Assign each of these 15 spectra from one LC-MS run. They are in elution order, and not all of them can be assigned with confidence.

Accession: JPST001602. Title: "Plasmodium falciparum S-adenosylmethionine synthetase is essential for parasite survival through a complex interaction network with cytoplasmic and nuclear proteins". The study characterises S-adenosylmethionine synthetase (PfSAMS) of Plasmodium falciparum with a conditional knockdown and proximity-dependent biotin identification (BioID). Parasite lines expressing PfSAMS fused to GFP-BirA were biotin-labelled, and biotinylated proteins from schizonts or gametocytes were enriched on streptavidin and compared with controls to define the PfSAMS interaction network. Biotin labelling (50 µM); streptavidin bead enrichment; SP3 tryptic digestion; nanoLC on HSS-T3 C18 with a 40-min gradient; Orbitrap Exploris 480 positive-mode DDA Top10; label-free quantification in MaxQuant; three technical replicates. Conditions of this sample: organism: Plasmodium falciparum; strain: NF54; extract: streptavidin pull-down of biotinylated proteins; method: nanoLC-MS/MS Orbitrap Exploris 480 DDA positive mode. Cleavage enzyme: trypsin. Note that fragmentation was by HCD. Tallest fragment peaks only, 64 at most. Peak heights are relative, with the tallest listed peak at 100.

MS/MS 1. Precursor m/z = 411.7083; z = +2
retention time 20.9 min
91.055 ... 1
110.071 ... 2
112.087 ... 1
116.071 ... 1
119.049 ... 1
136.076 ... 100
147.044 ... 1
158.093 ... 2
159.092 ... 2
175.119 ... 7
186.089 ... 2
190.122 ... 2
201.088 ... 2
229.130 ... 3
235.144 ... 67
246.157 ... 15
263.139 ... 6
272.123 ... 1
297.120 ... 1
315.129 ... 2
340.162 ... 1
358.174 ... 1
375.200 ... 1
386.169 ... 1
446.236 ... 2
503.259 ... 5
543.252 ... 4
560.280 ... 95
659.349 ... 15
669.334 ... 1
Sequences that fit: no confident match
Neutral mass: 821.402 Da

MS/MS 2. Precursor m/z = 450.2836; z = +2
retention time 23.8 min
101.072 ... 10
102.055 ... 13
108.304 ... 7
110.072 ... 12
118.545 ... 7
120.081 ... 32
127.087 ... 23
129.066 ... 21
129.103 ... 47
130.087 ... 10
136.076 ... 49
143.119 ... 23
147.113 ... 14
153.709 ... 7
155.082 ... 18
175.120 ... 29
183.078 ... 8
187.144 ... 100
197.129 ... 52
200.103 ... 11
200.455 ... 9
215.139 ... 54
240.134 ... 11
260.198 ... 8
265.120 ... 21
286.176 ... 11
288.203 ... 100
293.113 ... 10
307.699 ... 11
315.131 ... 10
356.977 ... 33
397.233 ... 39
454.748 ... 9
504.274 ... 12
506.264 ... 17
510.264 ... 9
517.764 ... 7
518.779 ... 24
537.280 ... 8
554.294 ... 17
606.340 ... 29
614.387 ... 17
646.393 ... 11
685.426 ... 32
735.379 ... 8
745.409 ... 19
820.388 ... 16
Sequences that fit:
- TIAPALVSK (0.40)
Neutral mass: 898.553 Da
Assignments: {"187.14": "a2", "215.14": "b2", "197.13": "b2-H2O", "129.10": "y1-H2O", "685.43": "y7", "614.39": "y6", "147.11": "y1", "307.70": "y6^2", "240.13": "internal-APA", "286.18": "b3", "130.09": "y1-NH3"}

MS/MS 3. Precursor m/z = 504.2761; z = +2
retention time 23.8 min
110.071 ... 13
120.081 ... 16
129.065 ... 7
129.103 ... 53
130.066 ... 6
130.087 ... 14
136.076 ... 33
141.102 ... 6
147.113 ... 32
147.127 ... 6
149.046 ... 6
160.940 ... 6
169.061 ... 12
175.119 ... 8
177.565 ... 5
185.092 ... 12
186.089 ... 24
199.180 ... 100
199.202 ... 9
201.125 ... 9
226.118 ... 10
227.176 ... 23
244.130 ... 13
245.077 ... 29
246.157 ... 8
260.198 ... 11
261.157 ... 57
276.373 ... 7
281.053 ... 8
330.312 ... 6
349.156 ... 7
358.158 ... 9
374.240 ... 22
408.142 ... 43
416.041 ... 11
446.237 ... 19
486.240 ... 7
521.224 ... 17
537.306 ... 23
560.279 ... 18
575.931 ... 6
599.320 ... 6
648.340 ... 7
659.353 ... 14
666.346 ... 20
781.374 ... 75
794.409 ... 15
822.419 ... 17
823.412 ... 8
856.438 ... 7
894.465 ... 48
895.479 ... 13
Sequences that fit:
- ILDEYINK (0.99)
Modified residues: none
Elemental formula: C46H74N10O15
Explained intensity: 64%
Neutral mass: 1006.538 Da
Assignments: {"199.18": "a2", "781.37": "y6", "261.16": "y2", "129.10": "y1-H2O", "894.47": "y7", "408.14": "internal-DEY", "136.08": "imm(Y)", "147.11": "y1", "245.08": "internal-DE", "537.31": "y4", "227.18": "b2", "374.24": "y3", "666.35": "y5", "521.22": "internal-LDEY", "130.09": "y1-NH3", "244.13": "y2-NH3", "648.34": "y5-H2O"}

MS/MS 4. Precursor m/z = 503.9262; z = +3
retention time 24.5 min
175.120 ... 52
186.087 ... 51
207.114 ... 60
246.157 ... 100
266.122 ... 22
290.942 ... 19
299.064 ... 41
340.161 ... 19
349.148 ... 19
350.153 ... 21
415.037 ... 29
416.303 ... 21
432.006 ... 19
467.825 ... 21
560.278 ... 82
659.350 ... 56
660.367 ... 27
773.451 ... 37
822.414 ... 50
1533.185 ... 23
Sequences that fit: no confident match
Neutral mass: 1508.757 Da

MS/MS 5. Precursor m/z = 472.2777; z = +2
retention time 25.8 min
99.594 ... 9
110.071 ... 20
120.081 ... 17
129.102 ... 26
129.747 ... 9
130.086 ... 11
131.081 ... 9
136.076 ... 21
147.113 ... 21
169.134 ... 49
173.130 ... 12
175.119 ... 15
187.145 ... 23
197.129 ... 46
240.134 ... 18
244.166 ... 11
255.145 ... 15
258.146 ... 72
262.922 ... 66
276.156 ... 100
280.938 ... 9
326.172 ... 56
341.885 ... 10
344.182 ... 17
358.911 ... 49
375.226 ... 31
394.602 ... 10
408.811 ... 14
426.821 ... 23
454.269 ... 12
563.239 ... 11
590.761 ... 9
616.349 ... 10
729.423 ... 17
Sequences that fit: no reliable match
Neutral mass: 942.541 Da

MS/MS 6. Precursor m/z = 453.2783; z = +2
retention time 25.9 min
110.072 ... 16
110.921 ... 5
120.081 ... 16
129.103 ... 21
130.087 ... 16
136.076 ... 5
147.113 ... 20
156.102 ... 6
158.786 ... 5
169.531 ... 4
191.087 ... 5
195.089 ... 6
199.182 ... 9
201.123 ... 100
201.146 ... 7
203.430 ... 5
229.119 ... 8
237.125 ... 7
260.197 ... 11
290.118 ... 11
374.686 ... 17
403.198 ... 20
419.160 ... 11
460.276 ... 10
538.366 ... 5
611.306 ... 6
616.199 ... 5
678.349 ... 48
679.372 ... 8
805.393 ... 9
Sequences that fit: unidentified
Neutral mass: 904.542 Da

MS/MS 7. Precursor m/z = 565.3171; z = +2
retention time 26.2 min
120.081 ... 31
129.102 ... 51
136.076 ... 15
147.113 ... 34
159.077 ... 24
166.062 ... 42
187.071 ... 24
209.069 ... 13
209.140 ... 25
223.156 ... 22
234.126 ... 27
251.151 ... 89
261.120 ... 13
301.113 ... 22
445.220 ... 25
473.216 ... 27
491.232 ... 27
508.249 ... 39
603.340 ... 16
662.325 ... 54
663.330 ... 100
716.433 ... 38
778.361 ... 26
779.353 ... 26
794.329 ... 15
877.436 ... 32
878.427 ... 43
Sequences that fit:
- GENILQQSLK (0.90)
Modified residues: none
Elemental formula: C48H84N14O17
Explained intensity: 23%
Neutral mass: 1128.620 Da
Assignments: {"129.10": "y1-H2O", "716.43": "y6", "147.11": "y1", "159.08": "a2", "187.07": "b2", "301.11": "b3", "603.34": "y5"}

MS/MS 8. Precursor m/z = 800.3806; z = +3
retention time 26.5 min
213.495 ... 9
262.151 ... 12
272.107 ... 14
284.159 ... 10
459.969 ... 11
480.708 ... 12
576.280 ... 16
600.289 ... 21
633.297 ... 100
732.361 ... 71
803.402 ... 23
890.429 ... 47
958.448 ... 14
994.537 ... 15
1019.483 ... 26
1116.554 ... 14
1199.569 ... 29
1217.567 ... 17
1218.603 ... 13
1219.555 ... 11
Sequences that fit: unassigned
Neutral mass: 2398.120 Da

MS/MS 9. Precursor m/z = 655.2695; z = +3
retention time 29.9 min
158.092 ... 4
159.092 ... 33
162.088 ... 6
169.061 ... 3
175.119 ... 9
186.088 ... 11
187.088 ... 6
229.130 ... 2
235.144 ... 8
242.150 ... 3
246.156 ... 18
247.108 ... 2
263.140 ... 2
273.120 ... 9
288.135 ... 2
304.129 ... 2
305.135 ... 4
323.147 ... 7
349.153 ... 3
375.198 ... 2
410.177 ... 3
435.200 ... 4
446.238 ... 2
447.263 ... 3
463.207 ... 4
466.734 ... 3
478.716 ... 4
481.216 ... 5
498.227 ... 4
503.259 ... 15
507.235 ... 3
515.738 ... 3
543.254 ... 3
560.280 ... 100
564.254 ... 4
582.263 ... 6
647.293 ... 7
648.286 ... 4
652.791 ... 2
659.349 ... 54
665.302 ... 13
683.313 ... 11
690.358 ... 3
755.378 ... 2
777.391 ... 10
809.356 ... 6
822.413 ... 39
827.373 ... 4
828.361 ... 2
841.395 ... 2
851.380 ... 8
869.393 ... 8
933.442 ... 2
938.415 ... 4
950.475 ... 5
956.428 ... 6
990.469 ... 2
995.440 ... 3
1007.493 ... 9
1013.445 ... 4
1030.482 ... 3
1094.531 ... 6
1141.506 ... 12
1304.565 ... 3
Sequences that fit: no confident match
Neutral mass: 1962.787 Da
Some peaks fit a peptide that may have been co-isolated: NAHSATTWSGQYVGGAEAR [z=3] - y1 175.12, b2 186.09, y2 246.16, b3 323.15, y3 375.20, b4 410.18, y4 446.24, b5 481.22, y5 503.26, y6 560.28, b6 582.26, y7 659.35, b7 683.31, y8 822.41, b8 869.39, y9 950.48, b9 956.43, y10 1007.49, b10 1013.45, b11 1141.51, b12 1304.57

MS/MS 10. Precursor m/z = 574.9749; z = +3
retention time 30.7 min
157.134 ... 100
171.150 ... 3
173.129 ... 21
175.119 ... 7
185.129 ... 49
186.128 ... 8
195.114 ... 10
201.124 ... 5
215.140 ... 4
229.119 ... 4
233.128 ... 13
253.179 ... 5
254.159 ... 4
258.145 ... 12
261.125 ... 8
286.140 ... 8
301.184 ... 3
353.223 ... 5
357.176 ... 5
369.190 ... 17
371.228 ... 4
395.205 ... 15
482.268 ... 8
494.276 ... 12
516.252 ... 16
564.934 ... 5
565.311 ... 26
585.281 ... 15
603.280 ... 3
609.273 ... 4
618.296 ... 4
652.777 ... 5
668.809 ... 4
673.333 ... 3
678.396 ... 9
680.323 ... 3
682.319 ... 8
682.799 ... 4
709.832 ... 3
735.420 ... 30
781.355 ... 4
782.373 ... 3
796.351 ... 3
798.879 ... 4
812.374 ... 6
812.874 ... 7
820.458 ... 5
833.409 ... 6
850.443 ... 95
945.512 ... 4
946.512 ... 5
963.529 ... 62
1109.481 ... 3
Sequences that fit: no confident match
Neutral mass: 1721.903 Da
Some peaks fit a peptide that may have been co-isolated: AILNGLAVGYR [z=2] - y1 175.12, b2 185.13, y3 395.21, y4 494.28, y5 565.31, y6 678.40, y7 735.42

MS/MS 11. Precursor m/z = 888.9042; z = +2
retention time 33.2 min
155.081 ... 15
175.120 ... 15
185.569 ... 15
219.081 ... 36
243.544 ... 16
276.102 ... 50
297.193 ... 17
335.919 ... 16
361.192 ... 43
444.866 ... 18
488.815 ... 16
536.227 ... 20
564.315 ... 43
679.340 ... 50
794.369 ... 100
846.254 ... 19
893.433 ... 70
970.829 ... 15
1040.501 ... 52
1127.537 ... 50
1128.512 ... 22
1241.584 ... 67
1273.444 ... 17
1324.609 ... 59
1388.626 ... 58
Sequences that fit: none found
Neutral mass: 1775.794 Da

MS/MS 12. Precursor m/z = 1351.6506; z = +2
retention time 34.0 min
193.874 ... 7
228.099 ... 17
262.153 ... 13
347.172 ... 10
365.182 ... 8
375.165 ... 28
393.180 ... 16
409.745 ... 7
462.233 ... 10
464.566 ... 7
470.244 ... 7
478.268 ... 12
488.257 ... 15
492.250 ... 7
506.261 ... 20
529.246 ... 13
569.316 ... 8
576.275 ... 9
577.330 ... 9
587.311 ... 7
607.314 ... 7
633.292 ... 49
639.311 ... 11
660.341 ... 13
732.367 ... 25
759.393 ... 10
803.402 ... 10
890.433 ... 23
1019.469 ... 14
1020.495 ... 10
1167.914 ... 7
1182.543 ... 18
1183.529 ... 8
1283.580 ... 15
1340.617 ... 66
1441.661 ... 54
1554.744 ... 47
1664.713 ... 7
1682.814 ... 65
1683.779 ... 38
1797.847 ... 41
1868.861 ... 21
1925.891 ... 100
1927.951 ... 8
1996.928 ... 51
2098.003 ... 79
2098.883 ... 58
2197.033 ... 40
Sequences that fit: no peptide assigned
Neutral mass: 2701.287 Da

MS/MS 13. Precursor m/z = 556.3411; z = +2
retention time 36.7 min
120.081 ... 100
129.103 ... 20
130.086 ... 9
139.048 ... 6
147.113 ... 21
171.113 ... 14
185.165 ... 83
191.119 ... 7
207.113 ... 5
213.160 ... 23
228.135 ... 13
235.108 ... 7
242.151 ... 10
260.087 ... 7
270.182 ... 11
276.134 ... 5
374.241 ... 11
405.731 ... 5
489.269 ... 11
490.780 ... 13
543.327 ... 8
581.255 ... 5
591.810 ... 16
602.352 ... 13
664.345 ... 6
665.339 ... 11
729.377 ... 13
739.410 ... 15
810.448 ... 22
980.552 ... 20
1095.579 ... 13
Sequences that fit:
- VILPSIDNIK (0.90)
Modified residues: none
Elemental formula: C51H90N12O15
Explained intensity: 36%
Neutral mass: 1110.668 Da
Assignments: {"185.17": "a2", "213.16": "b2", "147.11": "y1", "129.10": "y1-H2O", "602.35": "y5", "489.27": "y4", "374.24": "y3", "130.09": "y1-NH3"}

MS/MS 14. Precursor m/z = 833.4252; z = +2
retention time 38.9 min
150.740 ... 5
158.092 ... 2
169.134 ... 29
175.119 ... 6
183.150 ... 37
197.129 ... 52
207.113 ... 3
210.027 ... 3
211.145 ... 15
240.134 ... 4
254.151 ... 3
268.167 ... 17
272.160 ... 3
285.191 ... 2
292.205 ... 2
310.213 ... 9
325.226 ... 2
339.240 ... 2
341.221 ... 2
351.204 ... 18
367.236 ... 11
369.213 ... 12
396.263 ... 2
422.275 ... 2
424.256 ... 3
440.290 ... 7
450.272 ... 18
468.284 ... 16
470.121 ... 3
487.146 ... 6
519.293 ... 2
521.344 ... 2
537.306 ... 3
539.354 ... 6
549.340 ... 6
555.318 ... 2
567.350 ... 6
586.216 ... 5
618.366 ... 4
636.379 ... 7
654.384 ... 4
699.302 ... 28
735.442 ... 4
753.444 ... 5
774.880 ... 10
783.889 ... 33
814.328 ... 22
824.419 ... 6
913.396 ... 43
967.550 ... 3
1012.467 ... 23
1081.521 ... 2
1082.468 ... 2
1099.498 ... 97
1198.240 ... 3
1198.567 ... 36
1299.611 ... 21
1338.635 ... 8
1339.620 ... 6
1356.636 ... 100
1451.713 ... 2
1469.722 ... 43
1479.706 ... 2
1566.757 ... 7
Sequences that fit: unidentified
Neutral mass: 1664.836 Da

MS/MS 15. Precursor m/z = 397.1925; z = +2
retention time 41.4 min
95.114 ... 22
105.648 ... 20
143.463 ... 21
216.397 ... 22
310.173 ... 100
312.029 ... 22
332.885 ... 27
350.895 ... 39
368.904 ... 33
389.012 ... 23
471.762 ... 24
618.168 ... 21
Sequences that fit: not identified
Neutral mass: 792.370 Da